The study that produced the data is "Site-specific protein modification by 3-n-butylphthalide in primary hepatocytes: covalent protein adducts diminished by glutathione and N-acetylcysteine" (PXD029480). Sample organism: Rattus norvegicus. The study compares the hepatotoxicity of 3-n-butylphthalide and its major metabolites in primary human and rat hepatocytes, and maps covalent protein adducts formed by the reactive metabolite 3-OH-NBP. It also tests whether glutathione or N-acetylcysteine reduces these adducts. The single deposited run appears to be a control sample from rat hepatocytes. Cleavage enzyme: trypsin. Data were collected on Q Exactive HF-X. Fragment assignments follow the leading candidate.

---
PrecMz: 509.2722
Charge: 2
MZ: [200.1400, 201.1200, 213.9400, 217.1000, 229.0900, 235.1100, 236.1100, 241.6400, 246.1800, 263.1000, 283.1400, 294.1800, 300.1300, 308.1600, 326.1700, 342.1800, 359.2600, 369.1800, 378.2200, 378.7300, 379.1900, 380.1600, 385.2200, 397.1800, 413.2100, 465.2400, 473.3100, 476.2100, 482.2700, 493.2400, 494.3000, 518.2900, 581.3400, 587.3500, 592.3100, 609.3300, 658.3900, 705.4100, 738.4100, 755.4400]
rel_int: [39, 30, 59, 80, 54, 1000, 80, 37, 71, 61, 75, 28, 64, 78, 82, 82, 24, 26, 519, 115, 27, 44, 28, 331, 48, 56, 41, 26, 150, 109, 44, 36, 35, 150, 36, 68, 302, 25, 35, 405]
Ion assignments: 246.1800 y2 +VK; 359.2600 y3 +I; 473.3100 y4 +N; 587.3500 y5 +N; 294.1800 y5^2+; 658.3900 y6 +A; 755.4400 y7 +P; 378.2200 y7^2+; 263.1000 b2 +DF; 738.4100 y7-NH3; 235.1100 a2; 283.1400 internal PAN; 300.1300 internal ANN; 397.1800 internal PANN; 609.3300 internal PANNIV
Top hit: DFPANNIVK
Reliability: firm, 99%
Modifications: none; Error: +0.7 ppm; Matched intensity: 69%; Cleavages seen: 6 of 8; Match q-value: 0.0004; From protein: Translocon-associated protein subunit alpha (Ssr1, Q7TPJ0); Position in protein: 95-103; Measured neutral mass: 1016.530 Da; Specificity: one end was not made by the enzyme